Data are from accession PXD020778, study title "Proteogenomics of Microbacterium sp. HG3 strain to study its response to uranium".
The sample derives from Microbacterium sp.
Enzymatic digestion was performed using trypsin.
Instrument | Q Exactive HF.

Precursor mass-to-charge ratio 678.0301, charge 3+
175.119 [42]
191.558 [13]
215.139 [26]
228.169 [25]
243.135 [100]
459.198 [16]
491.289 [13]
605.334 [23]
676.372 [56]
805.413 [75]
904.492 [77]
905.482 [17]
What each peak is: 175.119 is y1, 491.289 is y4, 605.334 is y5, 676.372 is y6, 805.413 is y7, 904.492 is y8, 243.135 is b2, 215.139 is a2, 228.169 is int(VK)
Ranked matches:
- LEVKPMTETVVEANSTKR | very likely, 90%
PTMs: none; Elemental formula: C86H150N24O30S; Monoisotopic mass: 2031.0670 Da; Precursor error: +0.7 ppm; Backbone bonds with an ion: 7 of 17; Observed mass: 2031.068 Da; Stretches of unproven order: L1-E2, V3-V10, S15-K17